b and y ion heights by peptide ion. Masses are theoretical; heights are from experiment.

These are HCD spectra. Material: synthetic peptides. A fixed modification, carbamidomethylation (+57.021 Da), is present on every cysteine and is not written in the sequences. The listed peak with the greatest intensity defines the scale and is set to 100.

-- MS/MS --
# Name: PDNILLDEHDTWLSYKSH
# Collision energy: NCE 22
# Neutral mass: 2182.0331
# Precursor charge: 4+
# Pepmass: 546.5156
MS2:
> 621.2991:100% (y(5))
> 468.2177:60% (y(11)^3)
> 872.4205:43% (y(14)^2)
> 581.9494:39% (y(14)^3)
> 725.3359:38% (b(12)^2)
> 815.8784:37% (y(13)^2)
> 534.2671:35% (y(4))
> 759.3364:33% (y(12)^2)
> 440.2140:31% (b(4))
> 632.2962:28% (b(11)^2)
> 311.1532:27% (y(5)^2)
> 696.0007:26% (y(17)^3)
> 553.2980:24% (b(5))
> 213.0870:24% (b(2))
> 781.4091:22% (b(7))
> 327.1299:21% (b(3))
> 657.6584:20% (y(16)^3)
> 544.2547:19% (y(13)^3)
> 367.6952:17% (y(6)^2)
> 425.2035:17% (y(10)^3)
> 568.7722:15% (y(9)^2)
> 637.3016:13% (y(10)^2)
> 371.2037:13% (y(3))
> 734.3832:12% (y(6))
> 619.6441:12% (y(15)^3)
> 243.1088:12% (y(2))
> 156.0768:11% (y(1))
> 506.5600:10% (y(12)^3)
> 267.6372:8% (y(4)^2)
> 581.7724:8% (b(10)^2)
> 701.8229:8% (y(11)^2)
> 524.2589:8% (b(9)^2)
> 781.8779:6% (b(13)^2)
> 666.3821:6% (b(6))
> 676.6618:5% (b(17)^3)
> 1263.5852:5% (b(11))
> 511.2587:4% (y(8)^2)
> 825.3939:4% (b(14)^2)
> 928.9625:3% (y(15)^2)
> 920.4625:3% (y(7))

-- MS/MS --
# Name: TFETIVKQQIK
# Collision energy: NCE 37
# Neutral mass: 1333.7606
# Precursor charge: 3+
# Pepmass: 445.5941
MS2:
> 249.1234:100% (b(2))
> 644.4090:95% (y(5))
> 743.4774:89% (y(6))
> 147.1128:54% (y(1))
> 516.3140:41% (y(4))
> 378.1660:30% (b(3))
> 388.2554:26% (y(3))
> 856.5615:26% (y(7))
> 260.1969:22% (y(2))
> 372.2423:21% (y(6)^2)
> 957.6091:19% (y(8))
> 479.3082:15% (y(8)^2)
> 428.7844:13% (y(7)^2)
> 322.7081:3% (y(5)^2)
> 543.8295:3% (y(9)^2)

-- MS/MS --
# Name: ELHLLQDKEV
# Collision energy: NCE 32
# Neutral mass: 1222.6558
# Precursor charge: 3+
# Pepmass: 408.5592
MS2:
> 380.1928:100% (b(3))
> 118.0863:62% (y(1))
> 490.2508:37% (y(4))
> 493.2769:37% (b(4))
> 375.2238:34% (y(3))
> 606.3610:11% (b(5))
> 618.3093:8% (y(5))
> 247.1288:5% (y(2))

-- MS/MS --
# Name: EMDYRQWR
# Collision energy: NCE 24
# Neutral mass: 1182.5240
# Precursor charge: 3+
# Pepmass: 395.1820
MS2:
> 462.2278:100% (y(6)^2)
> 404.7143:74% (y(5)^2)
> 323.1826:16% (y(4)^2)
> 527.7480:14% (y(7)^2)
> 175.1190:9% (y(1))
> 489.2568:5% (y(3))
> 361.1983:4% (y(2))
> 261.0904:1% (b(2))

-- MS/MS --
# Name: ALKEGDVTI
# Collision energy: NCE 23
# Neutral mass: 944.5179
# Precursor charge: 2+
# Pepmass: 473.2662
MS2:
> 814.4305:100% (b(8))
> 713.3828:98% (b(7))
> 132.1019:95% (y(1))
> 233.1496:93% (y(2))
> 761.4039:71% (y(7))
> 407.7189:42% (b(8)^2)
> 185.1284:24% (b(2))
> 614.3144:15% (b(6))
> 874.4880:6% (y(8))
> 633.3090:5% (y(6))
> 357.1951:5% (b(7)^2)
> 442.2660:5% (b(4))
> 313.2234:4% (b(3))
> 437.7477:4% (y(8)^2)
> 332.2180:2% (y(3))
> 499.2875:2% (b(5))
> 381.2056:2% (y(7)^2)

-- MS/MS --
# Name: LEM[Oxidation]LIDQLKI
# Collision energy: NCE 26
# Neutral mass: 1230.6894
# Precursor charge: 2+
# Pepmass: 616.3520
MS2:
> 616.3665:100% (y(5))
> 989.5700:51% (y(8))
> 729.4505:31% (y(6))
> 243.1339:28% (b(2))
> 842.5346:28% (y(7))
> 390.1693:26% (b(3))
> 495.2886:25% (y(8)^2)
> 260.1969:25% (y(2))
> 972.5070:21% (b(8))
> 503.2534:17% (b(4))
> 559.8099:12% (y(9)^2)
> 859.4230:11% (b(7))
> 1118.6125:8% (y(9))
> 501.3395:7% (y(4))
> 373.2809:5% (y(3))
> 550.8046:5% (b(9)^2)
> 731.3644:5% (b(6))
> 132.1019:3% (y(1))
> 1100.6021:3% (b(9))

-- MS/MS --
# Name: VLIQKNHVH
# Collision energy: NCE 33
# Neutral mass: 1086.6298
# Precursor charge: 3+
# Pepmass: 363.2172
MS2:
> 156.0768:100% (y(1))
> 634.3420:22% (y(5))
> 255.1452:17% (y(2))
> 392.2041:13% (y(3))
> 762.4006:12% (y(6))
> 506.2470:12% (y(4))
> 438.2459:9% (y(7)^2)
> 213.1598:8% (b(2))
> 381.7039:5% (y(6)^2)
> 494.7880:3% (y(8)^2)
> 875.4846:2% (y(7))
> 833.4992:2% (b(7))
> 196.6057:1% (y(3)^2)

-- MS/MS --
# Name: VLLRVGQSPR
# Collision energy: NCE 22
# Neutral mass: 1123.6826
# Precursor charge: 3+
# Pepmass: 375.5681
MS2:
> 456.7723:100% (y(8)^2)
> 513.3143:56% (y(9)^2)
> 213.1598:6% (b(2))
> 400.2303:3% (y(7)^2)
> 359.2037:1% (y(3))
> 643.3522:1% (y(6))
> 544.2838:1% (y(5))
> 487.2623:1% (y(4))
> 272.1717:1% (y(2))
> 175.1190:1% (y(1))
> 241.6761:1% (b(4)^2)
> 482.3449:1% (b(4))
> 638.4348:1% (b(6))
> 180.1055:1% (y(3)^2)
> 581.4133:1% (b(5))
> 319.7210:1% (b(6)^2)
> 326.2438:1% (b(3))
> 322.1797:1% (y(6)^2)